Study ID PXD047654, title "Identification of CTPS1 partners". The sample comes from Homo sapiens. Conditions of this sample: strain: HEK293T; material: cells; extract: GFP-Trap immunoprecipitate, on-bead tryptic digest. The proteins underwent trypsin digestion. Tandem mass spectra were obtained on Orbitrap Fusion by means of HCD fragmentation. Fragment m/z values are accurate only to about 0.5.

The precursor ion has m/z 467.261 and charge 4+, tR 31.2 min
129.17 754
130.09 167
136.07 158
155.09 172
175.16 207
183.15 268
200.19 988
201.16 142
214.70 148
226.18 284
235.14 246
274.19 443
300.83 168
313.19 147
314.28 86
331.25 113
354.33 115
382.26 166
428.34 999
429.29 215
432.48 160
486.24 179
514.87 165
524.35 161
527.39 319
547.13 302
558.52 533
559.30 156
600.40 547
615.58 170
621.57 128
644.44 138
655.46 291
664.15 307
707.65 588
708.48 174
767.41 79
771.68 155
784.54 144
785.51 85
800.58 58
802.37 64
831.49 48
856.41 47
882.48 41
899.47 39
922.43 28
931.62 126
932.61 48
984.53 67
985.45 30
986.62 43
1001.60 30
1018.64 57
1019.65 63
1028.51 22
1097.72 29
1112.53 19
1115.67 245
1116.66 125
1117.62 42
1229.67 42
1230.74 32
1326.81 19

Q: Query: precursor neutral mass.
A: From (m/z − 1.00728) × 4 we get 1865.015 Da.

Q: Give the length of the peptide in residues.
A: 17 residues long.

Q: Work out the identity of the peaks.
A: 175.16 -> y1+; 200.19 -> a2+; 214.70 -> y4++; 313.19 -> y3-H2O+; 331.25 -> y3+; 428.34 -> y4+; 429.29 -> y4+ isotope; 514.87 -> y14+++; 527.39 -> y5+; 547.13 -> y15+++; 558.52 -> y10++; 615.58 -> y11++; 655.46 -> y6+; 664.15 -> y12++; 707.65 -> y13++; 767.41 -> y7-NH3+; 771.68 -> y14++; 784.54 -> y7+; 785.51 -> y7+ isotope; 831.49 -> b8-NH3+; 931.62 -> y8+; 932.61 -> y8+ isotope; 1001.60 -> y9-NH3+; 1018.64 -> y9+; 1097.72 -> y10-H2O+; 1115.67 -> y10+; 1116.66 -> y10+ isotope; 1229.67 -> y11+; 1230.74 -> y11+ isotope; 1326.81 -> y12+

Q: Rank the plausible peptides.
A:
1) NLPKSPNPSFEKVPVGR (confidence 99%)

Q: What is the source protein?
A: ATP-dependent RNA helicase DHX29 (DHX29, Q7Z478), residues 390 to 406.

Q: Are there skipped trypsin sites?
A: 2, after K4 and K12.

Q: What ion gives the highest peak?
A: m/z 428.34 is y4+: the last 4 residues (PVGR), charge 1+.

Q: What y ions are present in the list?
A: y1, y3, y4, y5, y6, y7, y8, y9, y10, y11, y12, y13, y14 and y15.